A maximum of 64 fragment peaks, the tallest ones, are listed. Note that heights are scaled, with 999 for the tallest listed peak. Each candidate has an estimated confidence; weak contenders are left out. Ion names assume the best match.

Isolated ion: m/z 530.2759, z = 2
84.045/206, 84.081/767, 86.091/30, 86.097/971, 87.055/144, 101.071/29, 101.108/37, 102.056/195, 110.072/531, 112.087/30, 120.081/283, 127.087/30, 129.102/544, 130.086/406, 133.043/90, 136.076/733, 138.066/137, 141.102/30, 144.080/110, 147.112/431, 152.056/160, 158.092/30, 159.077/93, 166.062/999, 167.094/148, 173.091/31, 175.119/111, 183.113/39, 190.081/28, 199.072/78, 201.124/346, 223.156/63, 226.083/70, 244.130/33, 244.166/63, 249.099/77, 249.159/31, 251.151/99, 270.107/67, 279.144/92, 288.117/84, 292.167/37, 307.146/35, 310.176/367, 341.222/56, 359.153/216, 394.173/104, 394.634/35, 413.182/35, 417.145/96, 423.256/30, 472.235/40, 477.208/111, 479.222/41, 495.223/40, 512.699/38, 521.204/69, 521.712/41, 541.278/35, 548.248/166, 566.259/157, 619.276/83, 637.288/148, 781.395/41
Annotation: 147.112 [y1 +K], 310.176 [y2 +Y], 423.256 [y3 +I], 781.395 [y7], 166.062 [b1 +(fo)-H], 279.144 [b2 +I], 394.173 [b3 +D], 495.223 [b4 +T], 566.259 [b5 +A], 637.288 [b6 +A], 129.102 [y1-H2O], 130.086 [y1-NH3], 292.167 [y2-H2O], 477.208 [b4-H2O], 548.248 [b5-H2O], 619.276 [b6-H2O], 138.066 [a1], 251.151 [a2], 173.091 [int(TA)], 244.130 [int(TAA)], 270.107 [int(DTA-H2O)], 288.117 [int(DTA)], 359.153 [int(DTAA)], 84.081 [immonium K-NH3], 86.097 [immonium L/I], 101.108 [immonium K], 110.072 [immonium H], 136.076 [immonium Y]
Suggested sequence: (fo)-HIDTAAIYK
Posterior probability: 0.90
Lower-ranked matches: nothing close
Modified residues: formylation on the N-terminus | Chemical formula: C48H74N12O15 | Monoisotopic mass: 1058.5397 Da | Precursor mass error: -2.3 ppm | Bond coverage: 8 of 8 | Source protein: 9,11-endoperoxide prostaglandin H2 reductase (Q9GV41) | Residues whose order the peaks leave open: none

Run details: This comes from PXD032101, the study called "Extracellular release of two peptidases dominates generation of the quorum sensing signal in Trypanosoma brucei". Species of origin: Trypanosoma brucei. The study asks which peptidases bloodstream Trypanosoma brucei release, since these generate the oligopeptide quorum-sensing signal that drives stumpy-form differentiation. Proteins released into serum-free medium by slender forms, stumpy forms and stumpy forms 3 h or 6 h into differentiation were analysed in biological triplicate. Candidate peptidases were then tested by inducible overexpression and knockout in mouse infections. Experimental condition: material: culture supernatant (released proteins); medium: Creek's Minimal Medium without serum; time: stumpy form; extract: acetone-precipitated protein, in-gel trypsin digest. The sample was digested using trypsin. Measurements were performed with Q Exactive as the instrument.